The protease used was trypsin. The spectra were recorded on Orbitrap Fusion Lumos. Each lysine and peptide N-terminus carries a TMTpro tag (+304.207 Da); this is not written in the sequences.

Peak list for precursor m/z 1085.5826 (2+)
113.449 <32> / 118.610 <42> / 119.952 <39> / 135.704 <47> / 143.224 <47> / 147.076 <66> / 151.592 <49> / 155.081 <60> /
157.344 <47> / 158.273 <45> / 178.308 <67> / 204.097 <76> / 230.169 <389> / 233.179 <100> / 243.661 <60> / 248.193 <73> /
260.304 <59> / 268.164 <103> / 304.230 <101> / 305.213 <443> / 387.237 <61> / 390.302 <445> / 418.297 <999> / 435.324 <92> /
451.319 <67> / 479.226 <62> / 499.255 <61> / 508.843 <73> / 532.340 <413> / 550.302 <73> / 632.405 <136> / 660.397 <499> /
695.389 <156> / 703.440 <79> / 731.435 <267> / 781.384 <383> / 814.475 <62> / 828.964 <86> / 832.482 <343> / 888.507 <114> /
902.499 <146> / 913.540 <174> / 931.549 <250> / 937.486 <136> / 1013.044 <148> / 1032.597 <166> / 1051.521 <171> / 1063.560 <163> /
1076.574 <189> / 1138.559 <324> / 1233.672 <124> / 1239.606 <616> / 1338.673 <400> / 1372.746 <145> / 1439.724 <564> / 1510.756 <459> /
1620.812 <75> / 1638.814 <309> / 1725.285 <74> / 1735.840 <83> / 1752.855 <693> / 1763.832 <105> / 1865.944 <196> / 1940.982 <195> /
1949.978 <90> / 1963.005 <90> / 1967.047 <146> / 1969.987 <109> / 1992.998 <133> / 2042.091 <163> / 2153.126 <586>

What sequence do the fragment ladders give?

Precursor m/z 1085.5826, charge 2+, neutral mass 2169.151 Da.

Starting from water plus a proton (19.018), the y series reads from the C-terminus:
y1 147.076: +128.058 = Q
y2 204.097: +57.021 = G
y(n) 781.384: +577.287 = an unassigned stretch
y(n) 937.486: +156.102 = R
y(n) 1051.521: +114.035 = N
y(n) 1138.559: +87.038 = S
y(n) 1239.606: +101.047 = T
y(n) 1338.673: +99.067 = V
y(n) 1439.724: +101.051 = T
y(n) 1510.756: +71.032 = A
y(n) 1638.814: +128.058 = Q
y(n) 1752.855: +114.041 = N
Step from the final y ion to the whole peptide (MH+): 417.30 = L/I with the terminal +304.21

b ladder as read from the N-terminus, with a proton (1.007) as the base:
b1 418.297: +417.290 = L/I with the terminal +304.21
b2 532.340: +114.043 = N
b3 660.397: +128.057 = Q
b4 731.435: +71.038 = A
b5 832.482: +101.047 = T
b6 931.549: +99.067 = V
b7 1032.597: +101.048 = T
b9 1233.672: +201.075 = a gap consistent with N + S
b(n) 1967.047: +733.375 = an unassigned stretch
Spacing between the final b ion and MH+ minus water: 185.10 = an unassigned stretch

That gives LNQATVTSNR(577.287 Da)GQ; these steps do not settle the rest. L is written for L/I.

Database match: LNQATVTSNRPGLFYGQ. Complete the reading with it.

577.287: PGLFY, 577.290 by calculation
Total: 2169.150 Da calculated, 2169.151 Da from the precursor.

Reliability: 99%
Identified fragments: y1 (147.076), int(PG) (155.081), y2 (204.097), int(PGL) (268.164), intact tag (305.213), a1 (390.302), b1 (418.297), b2 (532.340), a3 (632.405), b3 (660.397), b10++ (695.389), a4 (703.440), b4 (731.435), y7 (781.384), b5-H2O (814.475), b13++ (828.964), b5 (832.482), b14++ (902.499), b6-H2O (913.540), b6 (931.549), y8 (937.486), b7 (1032.597), y9 (1051.521), parent-H2O++ (1076.574), y10 (1138.559), b9 (1233.672), y11 (1239.606), y12 (1338.673), b10-NH3 (1372.746), y13 (1439.724), y14 (1510.756), y15-H2O (1620.812), y15 (1638.814), y16-NH3 (1735.840), y16 (1752.855), b15 (1967.047)